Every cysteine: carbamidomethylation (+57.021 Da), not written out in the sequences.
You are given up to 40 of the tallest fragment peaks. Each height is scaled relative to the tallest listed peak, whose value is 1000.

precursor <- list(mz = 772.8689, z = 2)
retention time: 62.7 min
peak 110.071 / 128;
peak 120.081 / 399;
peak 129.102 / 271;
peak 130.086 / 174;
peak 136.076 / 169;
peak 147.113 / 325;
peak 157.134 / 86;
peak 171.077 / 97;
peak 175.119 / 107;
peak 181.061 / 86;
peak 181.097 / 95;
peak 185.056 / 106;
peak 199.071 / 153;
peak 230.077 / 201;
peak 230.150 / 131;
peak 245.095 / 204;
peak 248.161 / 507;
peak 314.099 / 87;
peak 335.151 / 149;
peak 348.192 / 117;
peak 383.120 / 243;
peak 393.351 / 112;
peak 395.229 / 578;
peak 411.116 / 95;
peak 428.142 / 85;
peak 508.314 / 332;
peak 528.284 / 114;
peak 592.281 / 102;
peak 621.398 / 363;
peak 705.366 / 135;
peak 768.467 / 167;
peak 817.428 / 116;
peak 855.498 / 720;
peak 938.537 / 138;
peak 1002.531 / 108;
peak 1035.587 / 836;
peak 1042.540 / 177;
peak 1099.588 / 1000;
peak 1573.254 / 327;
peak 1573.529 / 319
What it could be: {"ESDNPM[Oxidation]SFLLFTK": "99%"}
PTMs: oxidation on M6 | Molecular formula: C69H105N15O23S | Monoisotopic mass: 1543.7228 Da | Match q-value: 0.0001
Fragment annotation: 1099.588 y(9); 1035.587 y(9)-CH4SO; 855.498 y(7); 395.229 y(3); 248.161 y(2); 120.081 imm. F; 621.398 y(5); 508.314 y(4); 147.113 y(1); 129.102 y(1)-H2O; 245.095 internal-PM[Oxidation]; 230.077 internal-DN; 130.086 y(1)-NH3; 768.467 y(6); 199.071 b(2)-H2O; 938.537 y(8)-CH4SO; 705.366 internal-PM[Oxidation]SFLL; 230.150 y(2)-H2O; 348.192 internal-SFL; 1002.531 y(8); 592.281 internal-PM[Oxidation]SFL; 314.099 b(3)-H2O; 428.142 b(4)-H2O

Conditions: The sample was prepared from Schistosoma mansoni. Recorded for this sample: material: esophageal fragment; time: adult, 45 days after mouse infection. The protease here was trypsin.